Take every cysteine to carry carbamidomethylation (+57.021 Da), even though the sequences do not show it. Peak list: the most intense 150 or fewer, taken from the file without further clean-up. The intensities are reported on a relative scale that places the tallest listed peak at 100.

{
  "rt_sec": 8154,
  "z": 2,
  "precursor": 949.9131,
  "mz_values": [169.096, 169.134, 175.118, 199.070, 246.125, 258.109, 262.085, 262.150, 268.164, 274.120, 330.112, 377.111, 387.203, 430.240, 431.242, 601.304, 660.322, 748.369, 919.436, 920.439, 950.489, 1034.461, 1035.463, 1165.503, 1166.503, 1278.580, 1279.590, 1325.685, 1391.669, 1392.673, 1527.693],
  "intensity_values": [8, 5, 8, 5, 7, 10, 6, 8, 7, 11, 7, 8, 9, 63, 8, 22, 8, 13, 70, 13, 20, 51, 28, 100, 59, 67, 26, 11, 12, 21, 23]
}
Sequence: MSECLLMDGNFGNPASR (confident)
Formula: C77H123N23O27S3
Mass error: -0.2 ppm
Bond coverage: 10 of 16
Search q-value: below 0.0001
Observed mass: 1897.812 Da
Ion assignments: [(169.10, "internal PA"), (175.12, "y1"), (246.13, "internal CL-CO"), (262.15, "y2"), (274.12, "internal CL"), (330.11, "b3-H2O"), (377.11, "internal SEC"), (387.20, "internal CLL"), (430.24, "y4"), (431.24, "y4 13C"), (601.30, "y6"), (748.37, "y7"), (919.44, "y9"), (920.44, "y9 13C"), (1034.46, "y10"), (1035.46, "y10 13C"), (1165.50, "y11"), (1166.50, "y11 13C"), (1278.58, "y12"), (1279.59, "y12 13C"), (1391.67, "y13")]

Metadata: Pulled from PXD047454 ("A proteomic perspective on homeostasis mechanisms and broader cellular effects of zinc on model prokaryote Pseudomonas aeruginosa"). Taxon: Pseudomonas aeruginosa PAO1. Experimental condition: material: cells; medium: M9 minimal medium; time: 16 h (mid-log phase). The protease used was trypsin. Instrument of acquisition: Q Exactive.